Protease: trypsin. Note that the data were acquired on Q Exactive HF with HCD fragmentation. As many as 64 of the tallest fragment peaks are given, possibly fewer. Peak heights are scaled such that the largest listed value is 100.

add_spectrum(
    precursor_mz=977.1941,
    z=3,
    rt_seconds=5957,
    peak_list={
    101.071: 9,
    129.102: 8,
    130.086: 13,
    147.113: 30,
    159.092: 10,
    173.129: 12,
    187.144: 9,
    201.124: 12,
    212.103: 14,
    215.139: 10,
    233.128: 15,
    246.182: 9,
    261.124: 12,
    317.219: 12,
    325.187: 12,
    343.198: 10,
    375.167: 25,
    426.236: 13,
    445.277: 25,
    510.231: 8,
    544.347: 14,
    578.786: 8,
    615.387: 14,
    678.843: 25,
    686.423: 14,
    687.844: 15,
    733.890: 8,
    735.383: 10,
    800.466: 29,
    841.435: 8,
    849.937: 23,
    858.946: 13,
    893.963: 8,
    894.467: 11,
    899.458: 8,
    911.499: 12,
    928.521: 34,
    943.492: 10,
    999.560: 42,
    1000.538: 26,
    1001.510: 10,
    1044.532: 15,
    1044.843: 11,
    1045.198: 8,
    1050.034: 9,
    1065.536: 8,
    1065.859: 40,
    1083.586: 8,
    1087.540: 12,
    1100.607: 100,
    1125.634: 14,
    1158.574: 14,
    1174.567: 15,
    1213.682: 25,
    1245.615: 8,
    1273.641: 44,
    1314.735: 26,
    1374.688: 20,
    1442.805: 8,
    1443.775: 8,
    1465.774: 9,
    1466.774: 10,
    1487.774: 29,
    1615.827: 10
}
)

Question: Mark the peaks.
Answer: 101.071 [imm. Q] | 129.102 [y(1)-H2O] | 130.086 [y(1)-NH3] | 147.113 [y(1)] | 173.129 [a(2)] | 187.144 [internal TL-CO] | 201.124 [b(2)] | 215.139 [internal TL] | 246.182 [y(2)] | 317.219 [y(3)] | 325.187 [internal TLQ-H2O] | 343.198 [internal TLQ] | 445.277 [y(4)] | 544.347 [y(5)] | 578.786 [b(11)-H2O 2+] | 615.387 [y(6)] | 678.843 [b(13)-H2O 2+] | 686.423 [y(7)] | 687.844 [b(13) 2+] | 735.383 [b(14)-H2O 2+] | 800.466 [y(8)] | 849.937 [b(16)-H2O 2+] | 858.946 [b(16) 2+] | 899.458 [b(8)] | 911.499 [y(9)-NH3] | 928.521 [y(9)] | 999.560 [y(10)] | 1083.586 [y(11)-NH3] | 1087.540 [b(10)] | 1100.607 [y(11)] | 1174.567 [b(11)] | 1213.682 [y(12)] | 1273.641 [b(12)] | 1314.735 [y(13)] | 1374.688 [b(13)] | 1442.805 [y(14)] | 1487.774 [b(14)] | 1615.827 [b(15)]

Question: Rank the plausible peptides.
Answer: SLEDALNRTSSVTLQTITAQNAAVQAVK - almost certain, 99%

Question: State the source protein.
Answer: MICOS complex subunit Mic60 (Immt, Q8CAQ8), residues 222 to 249.

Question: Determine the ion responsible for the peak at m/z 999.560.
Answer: The ion at m/z 999.560 is y(10), corresponding to the last 10 residues (AQNAAVQAVK), charge 1+.

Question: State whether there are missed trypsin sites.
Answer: The sequence shows 1: after R8.

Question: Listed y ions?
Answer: y1, y2, y3, y4, y5, y6, y7, y8, y9, y10, y11, y12, y13 and y14.